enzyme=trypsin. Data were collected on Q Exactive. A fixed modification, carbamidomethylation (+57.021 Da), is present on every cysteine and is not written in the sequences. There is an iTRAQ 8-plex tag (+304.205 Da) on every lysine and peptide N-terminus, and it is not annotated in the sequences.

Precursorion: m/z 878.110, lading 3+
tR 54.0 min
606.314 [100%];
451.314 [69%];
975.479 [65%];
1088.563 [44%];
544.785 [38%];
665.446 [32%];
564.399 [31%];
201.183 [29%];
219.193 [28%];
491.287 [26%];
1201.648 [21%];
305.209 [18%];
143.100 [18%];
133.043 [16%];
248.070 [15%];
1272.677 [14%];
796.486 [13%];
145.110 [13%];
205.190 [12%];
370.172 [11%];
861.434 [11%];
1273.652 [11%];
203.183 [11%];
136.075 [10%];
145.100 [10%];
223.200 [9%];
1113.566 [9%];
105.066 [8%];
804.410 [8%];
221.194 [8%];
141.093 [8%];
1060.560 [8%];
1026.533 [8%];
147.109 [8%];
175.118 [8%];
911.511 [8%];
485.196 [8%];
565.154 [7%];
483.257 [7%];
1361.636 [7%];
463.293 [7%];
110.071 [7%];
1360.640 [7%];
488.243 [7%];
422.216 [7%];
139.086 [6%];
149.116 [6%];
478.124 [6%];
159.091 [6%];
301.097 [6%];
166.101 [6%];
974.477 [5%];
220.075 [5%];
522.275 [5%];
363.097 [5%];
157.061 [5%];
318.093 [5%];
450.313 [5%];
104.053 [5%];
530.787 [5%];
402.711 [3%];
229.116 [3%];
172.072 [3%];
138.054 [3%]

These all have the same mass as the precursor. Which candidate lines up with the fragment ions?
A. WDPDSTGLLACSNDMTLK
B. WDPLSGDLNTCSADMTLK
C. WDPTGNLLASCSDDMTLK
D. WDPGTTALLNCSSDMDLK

WDPTGNLLASCSDDMTLK, option C. The counts of b and y ions that match are 7 for A, 7 for B, 16 for C and 5 for D.

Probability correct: 99%
Peak identities: Imm-M at 104.053 | Imm-C(cam) at 133.043 | Imm-W at 159.091 | internal GN at 172.072 | internal SC-28 at 220.075 | internal SC at 248.070 | tag ion at 305.209 | internal SDD at 318.093 | internal CSD at 363.097 | internal PTGN at 370.172 | y1 at 451.314 | a1 at 463.293 | internal CSDD at 478.124 | b1 at 491.287 | y2 at 564.399 | b2 at 606.314 | y3 at 665.446 | y4 at 796.486 | b4 at 804.410 | b5 at 861.434 | y5 at 911.511 | b6 at 975.479 | y6 at 1026.533 | a7 at 1060.560 | b7 at 1088.563 | y7 at 1113.566 | b8 at 1201.648 | b9 at 1272.677 | y9 at 1360.640 | y9 13C at 1361.636